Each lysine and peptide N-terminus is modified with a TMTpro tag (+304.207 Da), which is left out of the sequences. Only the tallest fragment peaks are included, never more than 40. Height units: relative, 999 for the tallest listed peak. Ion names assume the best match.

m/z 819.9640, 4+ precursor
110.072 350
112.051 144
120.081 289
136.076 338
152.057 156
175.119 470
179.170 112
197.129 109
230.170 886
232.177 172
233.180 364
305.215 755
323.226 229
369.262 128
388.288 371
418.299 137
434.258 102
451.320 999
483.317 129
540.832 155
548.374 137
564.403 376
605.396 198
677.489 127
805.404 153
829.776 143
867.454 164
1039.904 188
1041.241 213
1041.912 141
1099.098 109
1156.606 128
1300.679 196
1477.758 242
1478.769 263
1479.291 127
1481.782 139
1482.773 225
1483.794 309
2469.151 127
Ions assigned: 451.320 -> y(1)+, 564.403 -> y(2)+, 677.489 -> y(3)+, 1099.098 -> y(16)++, 1156.606 -> y(17)++, 369.262 -> b(1)++, 483.317 -> b(3)++, 540.832 -> b(4)++, 1300.679 -> b(17)++, 867.454 -> b(17)+++, 136.076 -> imm(Y), 305.215 -> whole tag
Plausible peptides:
1. KLDDSYSEAVRQNEELNLLK (90%)
Mods: only the fixed ones | Formula: C125[13C]21H241N31[15N]6O46 | Theoretical neutral mass: 3275.8183 Da | Cleavages seen: 6 of 19 | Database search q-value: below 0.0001 | Protein's organism: Homo sapiens | Precursor neutral mass: 3275.827 Da | Order not shown by the fragments: L2-D3, S5-N17

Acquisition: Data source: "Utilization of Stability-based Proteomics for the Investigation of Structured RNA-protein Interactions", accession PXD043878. This one is from Homo sapiens. Sample details: strain: LNCaP; material: nuclear lysate. Digestion protease: trypsin. The instrument was Orbitrap Exploris 480, and the fragmentation method was HCD.